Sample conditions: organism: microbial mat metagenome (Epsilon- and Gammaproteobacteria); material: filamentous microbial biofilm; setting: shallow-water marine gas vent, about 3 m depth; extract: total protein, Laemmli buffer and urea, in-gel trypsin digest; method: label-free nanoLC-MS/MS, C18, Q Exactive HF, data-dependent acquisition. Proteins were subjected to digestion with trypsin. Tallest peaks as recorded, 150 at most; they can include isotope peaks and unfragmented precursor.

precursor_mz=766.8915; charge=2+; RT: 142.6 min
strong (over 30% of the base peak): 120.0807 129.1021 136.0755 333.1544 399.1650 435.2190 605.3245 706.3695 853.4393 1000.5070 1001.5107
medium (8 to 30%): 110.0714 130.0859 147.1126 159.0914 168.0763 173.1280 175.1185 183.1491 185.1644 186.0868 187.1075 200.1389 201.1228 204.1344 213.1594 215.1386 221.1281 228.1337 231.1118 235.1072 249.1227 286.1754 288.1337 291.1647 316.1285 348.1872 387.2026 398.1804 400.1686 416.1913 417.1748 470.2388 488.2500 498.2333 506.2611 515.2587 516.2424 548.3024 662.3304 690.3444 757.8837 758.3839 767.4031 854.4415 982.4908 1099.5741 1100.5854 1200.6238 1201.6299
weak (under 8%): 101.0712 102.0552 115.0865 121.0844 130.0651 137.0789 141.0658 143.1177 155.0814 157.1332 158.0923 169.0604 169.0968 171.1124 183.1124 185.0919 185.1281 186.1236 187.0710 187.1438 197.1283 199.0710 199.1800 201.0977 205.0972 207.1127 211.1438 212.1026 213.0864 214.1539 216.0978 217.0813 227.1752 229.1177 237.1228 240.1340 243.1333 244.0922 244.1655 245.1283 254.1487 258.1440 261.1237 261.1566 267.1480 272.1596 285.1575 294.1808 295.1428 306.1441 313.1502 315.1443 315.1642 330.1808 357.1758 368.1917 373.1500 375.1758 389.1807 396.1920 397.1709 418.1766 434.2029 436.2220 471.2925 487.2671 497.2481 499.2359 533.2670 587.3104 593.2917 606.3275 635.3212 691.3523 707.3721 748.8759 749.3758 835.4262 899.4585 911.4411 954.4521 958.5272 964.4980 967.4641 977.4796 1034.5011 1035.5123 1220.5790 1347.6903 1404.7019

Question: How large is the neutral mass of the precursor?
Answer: Neutral mass: 1531.768 Da; formula: (m/z − 1.00728) × 2.

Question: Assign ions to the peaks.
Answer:
y1	147.1126
y2	204.1344
y3	291.1647
y4	348.1872
y5	435.2190
y6	548.3024
y7	605.3245
y8	706.3695
y9	853.4393
y10	1000.5070
y11	1099.5741
y12	1200.6238
y13	1347.6903
y14	1404.7019
b2	186.0868
b3	333.1544
b4	434.2029
b5	533.2670
y1-H2O	129.1021
y1-NH3	130.0859
y2-H2O	186.1236
y2-NH3	187.1075
y7-H2O	587.3104
y9-H2O	835.4262
y10-H2O	982.4908
b2-H2O	168.0763
b2-NH3	169.0604
b3-H2O	315.1443
b3-NH3	316.1285
b4-H2O	416.1913
b4-NH3	417.1748
b5-H2O	515.2587
b5-NH3	516.2424
b6-H2O	662.3304
b9-H2O	967.4641
a1	101.0712
a2	158.0923
precursor-H2O^2+	757.8837
internal-GL-CO	143.1177
internal-GL	171.1124
internal-TV-CO	173.1280
internal-TV-H2O	183.1124
internal-TV	201.1228
internal-GF	205.0972
internal-FT-CO	221.1281
internal-FT-H2O	231.1118
internal-GLS-H2O	240.1340
internal-FT	249.1227
internal-TGL-H2O	254.1487
internal-GLS	258.1440
internal-FF-CO	267.1480
internal-TGL	272.1596
internal-GFT-H2O	288.1337
internal-FF	295.1428
internal-GFT	306.1441
internal-GLSG	315.1642
internal-FFT	396.1920
F immonium	120.0807
F immonium iso1	121.0844
b4-NH3 iso1	418.1766
y5 iso1	436.2220
y7 iso1	606.3275
y8 iso1	707.3721
precursor-H2O^2+ iso1	758.3839
y9 iso1	854.4415
y10 iso1	1001.5107
y11 iso1	1100.5854
y12 iso1	1201.6299

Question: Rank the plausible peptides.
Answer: QGFTVFFTGLSGSGK - confident

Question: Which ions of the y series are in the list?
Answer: y1, y2, y3, y4, y5, y6, y7, y8, y9, y10, y11, y12, y13 and y14.

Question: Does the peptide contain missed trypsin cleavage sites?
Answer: Count: 0.

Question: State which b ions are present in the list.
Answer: b2, b3, b4 and b5.

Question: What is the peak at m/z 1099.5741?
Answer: The peak at m/z 1099.5741 is the ion y11, which here means the last 11 residues (VFFTGLSGSGK), charge 1+.